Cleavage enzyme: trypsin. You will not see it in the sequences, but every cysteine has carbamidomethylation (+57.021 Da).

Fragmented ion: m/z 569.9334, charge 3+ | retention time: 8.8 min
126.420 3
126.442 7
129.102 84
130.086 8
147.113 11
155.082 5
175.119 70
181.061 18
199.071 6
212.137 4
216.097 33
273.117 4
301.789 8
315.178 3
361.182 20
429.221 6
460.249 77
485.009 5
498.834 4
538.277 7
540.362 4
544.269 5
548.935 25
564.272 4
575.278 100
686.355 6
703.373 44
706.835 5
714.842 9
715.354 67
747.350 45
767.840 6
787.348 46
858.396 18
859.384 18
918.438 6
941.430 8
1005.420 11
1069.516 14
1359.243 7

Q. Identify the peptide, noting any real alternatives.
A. SQGWRGDAM[Oxidation]KDVADR (prob. 99%)

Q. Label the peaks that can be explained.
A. [(175.119, "y1"), (199.071, "b2-NH3"), (216.097, "b2"), (273.117, "b3"), (361.182, "y3"), (460.249, "y4"), (575.278, "y5"), (703.373, "y6"), (787.348, "b7"), (1005.420, "b9"), (1069.516, "b10-CH4SO")]

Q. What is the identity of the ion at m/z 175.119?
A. m/z 175.119 represents y1, namely the last residue (R), charge 1+.

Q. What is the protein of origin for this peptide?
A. G domain-containing protein (SMACR_05289, A0A8S8ZJY5), residues 208 to 222.

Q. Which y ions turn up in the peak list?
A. y1, y3, y4, y5 and y6.

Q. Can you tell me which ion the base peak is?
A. The signal at m/z 575.278 is annotated y5: the last 5 residues (DVADR), charge 1+.